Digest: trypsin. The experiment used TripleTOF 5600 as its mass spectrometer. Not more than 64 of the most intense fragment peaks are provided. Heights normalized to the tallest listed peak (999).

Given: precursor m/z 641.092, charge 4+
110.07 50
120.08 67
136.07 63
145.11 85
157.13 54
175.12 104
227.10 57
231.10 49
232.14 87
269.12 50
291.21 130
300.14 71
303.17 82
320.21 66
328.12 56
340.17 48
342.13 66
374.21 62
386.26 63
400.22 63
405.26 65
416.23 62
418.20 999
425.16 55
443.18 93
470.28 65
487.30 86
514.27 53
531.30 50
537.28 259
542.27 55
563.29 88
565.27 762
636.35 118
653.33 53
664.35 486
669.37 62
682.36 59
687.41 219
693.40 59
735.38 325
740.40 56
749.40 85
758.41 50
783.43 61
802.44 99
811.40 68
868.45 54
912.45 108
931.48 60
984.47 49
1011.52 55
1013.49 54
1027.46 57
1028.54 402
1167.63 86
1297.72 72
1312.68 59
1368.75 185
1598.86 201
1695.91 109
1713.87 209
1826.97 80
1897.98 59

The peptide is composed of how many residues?
The peptide has 22 residues.

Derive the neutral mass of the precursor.
The m/z less the proton mass (1.00728), all multiplied by 4, is 2560.339 Da.

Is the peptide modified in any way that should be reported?
Yes, namely an iTRAQ 4-plex tag on the N-terminus.

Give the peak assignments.
F immonium 120.08
intact tag 145.11
y1+ 175.12
int(PE) 227.10
int(TE) 231.10
b1+ 232.14
y2+ 303.17
int(PED) 342.13
y3+ 374.21
b3+ 418.20
y4-NH3+ 470.28
y4+ 487.30
a4+ 537.28
b4+ 565.27
a5+ 636.35
b5+ 664.35
y6+ 687.41
b6+ 735.38
y13-H2O++ 740.40
y13++ 749.40
b13-H2O++ 758.41
y7+ 802.44
y8+ 931.48
y9-NH3+ 1011.52
y9+ 1028.54
y10-NH3+ 1167.63
y11+ 1297.72
y12+ 1368.75
y14+ 1598.86
y15+ 1713.87
y16+ 1826.97
y17+ 1897.98

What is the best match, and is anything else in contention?
[iTRAQ4plex]-SADFVALDTEALRPEDTVLAQR [0.99]

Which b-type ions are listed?
b1, b3, b4, b5 and b6.

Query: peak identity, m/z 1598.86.
Identity of m/z 1598.86: y14+ - the last 14 residues (TEALRPEDTVLAQR), charge 1+.

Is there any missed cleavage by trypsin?
No.

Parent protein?
Phosphomannomutase (DN052_02270, A0A2W1KKL4), residues 209 to 230; the same sequence is also encoded elsewhere (other genes: 1).